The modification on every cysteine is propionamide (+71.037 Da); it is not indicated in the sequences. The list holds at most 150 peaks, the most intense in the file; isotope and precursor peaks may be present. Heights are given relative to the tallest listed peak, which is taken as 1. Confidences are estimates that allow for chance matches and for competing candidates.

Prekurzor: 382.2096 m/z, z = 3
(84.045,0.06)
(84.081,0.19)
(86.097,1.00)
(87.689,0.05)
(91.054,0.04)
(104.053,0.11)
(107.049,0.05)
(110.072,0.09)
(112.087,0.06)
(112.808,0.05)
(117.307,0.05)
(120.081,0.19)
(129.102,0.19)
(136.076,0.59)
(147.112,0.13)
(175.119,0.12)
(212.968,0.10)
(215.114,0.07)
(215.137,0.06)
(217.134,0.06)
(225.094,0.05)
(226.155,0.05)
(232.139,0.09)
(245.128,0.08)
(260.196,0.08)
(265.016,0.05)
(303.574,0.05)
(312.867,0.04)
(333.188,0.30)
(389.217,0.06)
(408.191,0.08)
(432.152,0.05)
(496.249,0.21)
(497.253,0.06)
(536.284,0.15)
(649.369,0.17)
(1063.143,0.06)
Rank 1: KPFYLYTGR [0.99]
Modifications: none; Matched intensity: 71%; Protein match: Tryptophan--tRNA ligase, cytoplasmic (WARS1, P17248); Residues: 159-167; Organism: Bos taurus; Stretches of unproven order: K1-P2, F3-Y4
What each peak is:
mz,ion
175.12,y1
232.14,y2
333.19,y3
496.25,y4
226.16,b2
536.28,b4
649.37,b5
215.11,y2-NH3
217.13,PF-CO internal
245.13,PF internal
408.19,PFY internal
84.08,imm. K-NH3
86.10,imm. L/I
112.09,imm. R-NH3
120.08,imm. F
136.08,imm. Y
497.25,y4 M+1

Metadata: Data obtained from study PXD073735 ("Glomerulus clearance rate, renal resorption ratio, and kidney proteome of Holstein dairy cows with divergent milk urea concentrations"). Species of origin: Bos taurus. Sample conditions: strain: German Holstein; material: kidney cortex and medulla; medium: total mixed ration, 15% crude protein. Cleaved with trypsin. Mass spectrometer: Q Exactive HF.